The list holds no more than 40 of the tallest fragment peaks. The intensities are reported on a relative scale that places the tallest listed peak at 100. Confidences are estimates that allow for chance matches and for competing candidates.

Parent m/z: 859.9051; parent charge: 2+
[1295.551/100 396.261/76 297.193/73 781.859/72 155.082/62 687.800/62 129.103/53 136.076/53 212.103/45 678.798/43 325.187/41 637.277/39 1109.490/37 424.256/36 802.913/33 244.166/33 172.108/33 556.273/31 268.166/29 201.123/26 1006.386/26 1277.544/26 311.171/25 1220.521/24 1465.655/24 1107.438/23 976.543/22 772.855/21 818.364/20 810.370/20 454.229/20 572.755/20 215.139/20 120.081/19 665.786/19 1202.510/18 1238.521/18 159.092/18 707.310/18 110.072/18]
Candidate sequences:
- VGPGLGEYQFDHETLG (near certain, 99%)
Matched intensity: 64%
Source protein: Ferritin (LOC116295310, A0A6P8HUK0)
Residues: 154-169
Termini: one end was not made by the enzyme
Residues whose order the peaks leave open: Y8-Q9, F10-D11, H12-G16
Fragment assignments:
- immonium H, 110.072
- immonium F, 120.081
- a2+, 129.103
- immonium Y, 136.076
- int(GP), 155.082
- int(GPG), 212.103
- int(TL), 215.139
- int(PGL), 268.166
- b4+, 311.171
- int(GPGL), 325.187
- a5+, 396.261
- b5+, 424.256
- int(PGLGE), 454.229
- y5+, 556.273
- y14-H2O++, 772.855
- y14++, 781.859
- y15++, 810.370
- y7+, 818.364
- y9+, 1109.490
- y10-H2O+, 1220.521
- y10+, 1238.521
- y11-H2O+, 1277.544
- y11+, 1295.551
- y13+, 1465.655

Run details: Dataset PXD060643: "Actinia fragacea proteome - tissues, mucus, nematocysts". The sample is from Actinia fragacea. Sample details: extract: SDT buffer protein extract, trypsin digest. The proteins were cleaved with trypsin. The measurements used Q Exactive HF as the mass spectrometer and HCD for fragmentation.